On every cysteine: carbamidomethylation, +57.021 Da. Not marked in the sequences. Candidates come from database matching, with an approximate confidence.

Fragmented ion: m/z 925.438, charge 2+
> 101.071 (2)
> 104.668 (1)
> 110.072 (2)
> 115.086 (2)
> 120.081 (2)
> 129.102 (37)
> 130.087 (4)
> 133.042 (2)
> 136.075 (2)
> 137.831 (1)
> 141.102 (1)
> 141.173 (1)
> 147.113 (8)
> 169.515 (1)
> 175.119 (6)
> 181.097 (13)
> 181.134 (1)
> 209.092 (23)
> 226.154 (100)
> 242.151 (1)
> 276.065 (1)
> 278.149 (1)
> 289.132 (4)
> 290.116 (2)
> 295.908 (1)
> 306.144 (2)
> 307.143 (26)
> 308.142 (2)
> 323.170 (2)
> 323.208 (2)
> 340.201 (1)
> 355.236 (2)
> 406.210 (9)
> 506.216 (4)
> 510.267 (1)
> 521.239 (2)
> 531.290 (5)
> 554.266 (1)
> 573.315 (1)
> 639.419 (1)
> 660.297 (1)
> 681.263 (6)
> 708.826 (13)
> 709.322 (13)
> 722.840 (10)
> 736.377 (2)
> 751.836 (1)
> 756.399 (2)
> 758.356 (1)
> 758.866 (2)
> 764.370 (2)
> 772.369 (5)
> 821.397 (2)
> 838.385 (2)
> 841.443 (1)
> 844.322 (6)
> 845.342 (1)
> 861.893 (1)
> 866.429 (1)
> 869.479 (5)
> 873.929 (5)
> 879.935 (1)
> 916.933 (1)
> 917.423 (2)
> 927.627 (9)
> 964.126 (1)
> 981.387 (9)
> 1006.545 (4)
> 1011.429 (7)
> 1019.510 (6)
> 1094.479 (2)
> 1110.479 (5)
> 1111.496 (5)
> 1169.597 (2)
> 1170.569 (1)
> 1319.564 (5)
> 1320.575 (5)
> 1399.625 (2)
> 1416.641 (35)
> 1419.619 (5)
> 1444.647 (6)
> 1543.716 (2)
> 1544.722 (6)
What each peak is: {"int(PK)": 226.154, "y1-18": 129.102, "y11": 1416.641, "y2": 307.143, "b2": 209.092, "a2": 181.097, "y11^2 M+1": 709.322, "y11^2": 708.826, "b12^2": 722.840, "y3": 406.210, "y7": 981.387, "y1": 147.113, "y6": 844.322, "b12": 1444.647, "y5": 681.263, "y12": 1544.722, "y10 M+1": 1320.575, "b5": 531.290, "b13^2": 772.369, "y10": 1319.564, "b8": 869.479, "b9": 1006.545, "y2-18": 289.132, "y1-17": 130.087, "imm. Q": 101.071, "b10": 1169.597, "y8": 1094.479, "imm. Y": 136.075, "b3": 306.144, "imm. H": 110.072, "b13": 1543.716, "y11-17": 1399.625, "b7": 756.399, "y13^2": 821.397, "y4": 521.239, "int(PPK)": 323.208, "int(PPQIHY)": 736.377, "imm. C(cam)": 133.042, "y2-17": 290.116, "int(PPQ)": 323.170, "y12-17^2": 764.370, "a3": 278.149, "parent-17^2": 916.933, "int(QI)": 242.151, "int(PPQIH)": 573.315, "y10^2": 660.297, "int(CD)": 276.065}
Match: [-17.0265]-QPPKPPQIHYCDVCK
ID confidence: 0.99
Modifications: cyclisation to pyroglutamate on the N-terminus | Protein's organism: Homo sapiens | Neutral mass: 1848.861 Da | Stretches of unproven order: Q1-P2, P6-Q7

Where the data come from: The sample was sourced from Homo sapiens. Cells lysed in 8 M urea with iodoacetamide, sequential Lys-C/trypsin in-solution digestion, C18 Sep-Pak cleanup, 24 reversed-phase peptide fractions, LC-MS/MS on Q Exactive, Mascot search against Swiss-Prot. Conditions of this sample: run type: fraction series; strain: MHCC97H; material: cells; health: hepatocellular carcinoma; method: Q Exactive, data-dependent LC-MS/MS. Fragmented by HCD.